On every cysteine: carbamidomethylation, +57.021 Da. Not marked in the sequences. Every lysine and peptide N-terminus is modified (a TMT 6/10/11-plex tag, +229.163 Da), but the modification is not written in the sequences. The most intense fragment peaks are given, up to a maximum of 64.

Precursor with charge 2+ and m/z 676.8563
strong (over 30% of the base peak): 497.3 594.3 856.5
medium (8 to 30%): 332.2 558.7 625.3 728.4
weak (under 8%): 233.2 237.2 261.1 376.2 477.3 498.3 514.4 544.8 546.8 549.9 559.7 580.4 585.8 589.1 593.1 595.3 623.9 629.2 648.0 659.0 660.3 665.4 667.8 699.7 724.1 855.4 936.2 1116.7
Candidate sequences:
1. ANVDVQPYAF	99%
Formula: C60[13C]4H94N13[15N]O18
Bond coverage: 3 of 9
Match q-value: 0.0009
Observed mass: 1351.698 Da
Specificity: one end was not made by the enzyme
Residues the ladder does not order: A1-V5, P7-Y8, A9-F10
Fragment annotation:
- 497.3: y4
- 498.3: y4+i
- 625.3: y5
- 667.8: p-H2O²⁺
- 728.4: b5
- 856.5: b6
- 1116.7: b8

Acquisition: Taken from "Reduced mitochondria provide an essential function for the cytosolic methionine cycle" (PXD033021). The sample was obtained from Paratrimastix pyriformis. Sample details: material: cells; tmt channels: differential centrifugation subcellular fractions (LOPIT). The sample was digested using trypsin. Acquisition details: instrument Orbitrap Fusion, fragmentation CID. Expect fragment mass errors of up to 0.5 m/z.